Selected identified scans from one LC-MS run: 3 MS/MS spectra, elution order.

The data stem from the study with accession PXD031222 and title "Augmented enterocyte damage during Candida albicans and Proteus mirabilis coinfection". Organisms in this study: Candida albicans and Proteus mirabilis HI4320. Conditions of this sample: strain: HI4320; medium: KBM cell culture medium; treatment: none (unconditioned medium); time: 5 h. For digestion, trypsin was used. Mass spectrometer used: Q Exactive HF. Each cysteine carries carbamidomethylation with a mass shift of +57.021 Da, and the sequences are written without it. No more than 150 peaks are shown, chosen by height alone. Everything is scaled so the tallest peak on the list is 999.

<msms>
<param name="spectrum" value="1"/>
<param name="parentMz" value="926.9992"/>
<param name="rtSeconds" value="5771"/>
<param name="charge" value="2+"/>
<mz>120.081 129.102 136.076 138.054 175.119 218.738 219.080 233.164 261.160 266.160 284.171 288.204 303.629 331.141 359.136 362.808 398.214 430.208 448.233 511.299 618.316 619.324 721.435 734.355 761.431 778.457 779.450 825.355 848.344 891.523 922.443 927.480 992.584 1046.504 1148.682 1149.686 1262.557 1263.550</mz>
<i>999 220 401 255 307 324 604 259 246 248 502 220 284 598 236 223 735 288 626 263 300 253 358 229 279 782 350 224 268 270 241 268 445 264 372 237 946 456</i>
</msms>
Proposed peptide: VGNGFTEGVTIGPLINHK
ID confidence: high, 90%
Close rivals: -
What each peak is:
120.081 imm F
129.102 a2
266.160 y2-H2O
284.171 y2
398.214 y3
511.299 y4
721.435 y6
761.431 y7-NH3
778.457 y7
992.584 y9
1148.682 y11
1149.686 y11 isotope

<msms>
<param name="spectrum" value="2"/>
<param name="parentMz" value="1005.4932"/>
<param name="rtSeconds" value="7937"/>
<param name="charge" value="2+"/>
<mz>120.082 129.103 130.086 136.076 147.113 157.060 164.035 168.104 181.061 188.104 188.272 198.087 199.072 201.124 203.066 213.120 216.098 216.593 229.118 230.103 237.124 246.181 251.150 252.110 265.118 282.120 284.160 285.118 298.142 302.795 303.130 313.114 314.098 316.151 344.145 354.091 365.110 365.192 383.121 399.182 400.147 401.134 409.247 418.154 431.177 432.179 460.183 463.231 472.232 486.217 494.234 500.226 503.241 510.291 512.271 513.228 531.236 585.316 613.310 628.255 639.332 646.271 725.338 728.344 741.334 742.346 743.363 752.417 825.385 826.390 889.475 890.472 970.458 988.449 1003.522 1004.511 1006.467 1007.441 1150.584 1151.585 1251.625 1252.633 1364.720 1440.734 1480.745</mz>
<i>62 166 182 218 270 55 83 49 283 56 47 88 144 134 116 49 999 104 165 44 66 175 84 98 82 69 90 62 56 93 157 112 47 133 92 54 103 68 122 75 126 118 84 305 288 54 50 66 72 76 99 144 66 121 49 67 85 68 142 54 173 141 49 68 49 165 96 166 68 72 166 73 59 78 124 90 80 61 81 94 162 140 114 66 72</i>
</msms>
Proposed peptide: SQSDLDITFNHLETYVK
ID confidence: very high, 99%
Close rivals: -
What each peak is:
120.082 imm F
129.103 y1-H2O
130.086 y1-NH3
136.076 imm Y
147.113 y1
188.104 a2
198.087 b2-H2O
199.072 b2-NH3
201.124 internal-DL-CO
203.066 internal-SD
216.098 b2
229.118 internal-DL
237.124 internal-TY-CO
246.181 y2
251.150 internal-HL
252.110 internal-NH
265.118 internal-TY
285.118 b3-H2O
303.130 b3
316.151 internal-SDL
344.145 internal-DLD
365.192 internal-NHL
400.147 b4-H2O
401.134 b4-NH3
409.247 y3
418.154 b4
431.177 internal-SDLD
432.179 internal-SDLD isotope
494.234 internal-NHLE
500.226 internal-TFNH
510.291 y4
513.228 b5-H2O
531.236 b5
628.255 b6-H2O
639.332 y5
646.271 b6
741.334 b7-H2O
742.346 b13-NH3 2+
752.417 y6
889.475 y7
890.472 y7 isotope
1003.522 y8
1150.584 y9
1151.585 y9 isotope
1251.625 y10
1252.633 y10 isotope
1364.720 y11

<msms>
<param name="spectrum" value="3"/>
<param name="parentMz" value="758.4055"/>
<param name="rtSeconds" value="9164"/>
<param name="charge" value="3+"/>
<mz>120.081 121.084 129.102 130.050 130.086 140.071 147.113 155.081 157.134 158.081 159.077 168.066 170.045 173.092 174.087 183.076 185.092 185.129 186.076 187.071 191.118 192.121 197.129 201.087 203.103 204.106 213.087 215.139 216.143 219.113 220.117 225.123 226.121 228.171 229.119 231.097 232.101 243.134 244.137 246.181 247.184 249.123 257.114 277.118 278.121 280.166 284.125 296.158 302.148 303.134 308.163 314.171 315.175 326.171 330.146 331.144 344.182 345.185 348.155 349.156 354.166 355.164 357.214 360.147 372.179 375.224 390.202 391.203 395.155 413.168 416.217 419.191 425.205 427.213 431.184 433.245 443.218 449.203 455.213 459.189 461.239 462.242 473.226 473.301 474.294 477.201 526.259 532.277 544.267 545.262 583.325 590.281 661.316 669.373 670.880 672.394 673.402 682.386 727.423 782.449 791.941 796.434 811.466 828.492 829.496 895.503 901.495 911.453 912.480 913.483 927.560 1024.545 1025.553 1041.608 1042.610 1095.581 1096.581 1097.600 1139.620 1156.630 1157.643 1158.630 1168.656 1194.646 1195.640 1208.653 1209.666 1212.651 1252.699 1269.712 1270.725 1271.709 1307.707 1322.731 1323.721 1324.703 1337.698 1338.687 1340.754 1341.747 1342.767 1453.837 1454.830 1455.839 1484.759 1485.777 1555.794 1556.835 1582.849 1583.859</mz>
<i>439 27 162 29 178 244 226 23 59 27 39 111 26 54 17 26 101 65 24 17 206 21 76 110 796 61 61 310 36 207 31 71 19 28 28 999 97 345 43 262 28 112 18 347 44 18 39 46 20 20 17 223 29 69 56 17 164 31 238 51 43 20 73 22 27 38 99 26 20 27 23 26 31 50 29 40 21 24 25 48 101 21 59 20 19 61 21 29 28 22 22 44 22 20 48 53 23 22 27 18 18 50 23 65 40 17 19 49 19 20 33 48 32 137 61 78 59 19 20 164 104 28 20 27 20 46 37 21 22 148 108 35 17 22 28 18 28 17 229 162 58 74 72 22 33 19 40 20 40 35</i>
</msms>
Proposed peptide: TELEAFEIALDNVRPTVEVK
ID confidence: very high, 99%
Close rivals: -
What each peak is:
120.081 imm F
121.084 imm F isotope
129.102 y1-H2O
130.086 y1-NH3
147.113 y1
157.134 internal-IA-CO
173.092 internal-EA-CO
183.076 internal-EA-H2O
185.129 internal-IA
191.118 internal-AF-CO
192.121 internal-AF-CO isotope
201.087 internal-EA
203.103 a2
204.106 a2 isotope
213.087 b2-H2O
215.139 internal-EL-CO
216.143 internal-EL-CO isotope
219.113 internal-AF
220.117 internal-AF isotope
225.123 internal-EL-H2O
228.171 y2-H2O
229.119 internal-LD
231.097 b2
232.101 b2 isotope
243.134 internal-EL
244.137 internal-EL isotope
246.181 y2
247.184 y2 isotope
249.123 internal-FE-CO
277.118 internal-FE
278.121 internal-FE isotope
296.158 internal-LEA-H2O
314.171 internal-LEA
315.175 internal-LEA isotope
326.171 b3-H2O
330.146 internal-EAF-H2O
344.182 b3
345.185 b3 isotope
348.155 internal-EAF
349.156 internal-EAF isotope
354.166 internal-ELE-H2O
357.214 y3-H2O
372.179 internal-ELE
375.224 y3
390.202 internal-FEI
391.203 internal-FEI isotope
455.213 b4-H2O
461.239 internal-LEAF
462.242 internal-LEAF isotope
473.226 b4
474.294 y4
477.201 internal-EAFE
544.267 b5
670.880 y12 2+
672.394 y6
673.402 y6 isotope
727.423 y13 2+
791.941 y14 2+
811.466 y7-NH3
828.492 y7
829.496 y7 isotope
927.560 y8
1041.608 y9
1042.610 y9 isotope
1156.630 y10
1157.643 y10 isotope
1252.699 y11-NH3
1269.712 y11
1270.725 y11 isotope
1322.731 y12-H2O
1323.721 y12-NH3
1340.754 y12
1341.747 y12 isotope
1453.837 y13
1454.830 y13 isotope
1455.839 y13 2nd isotope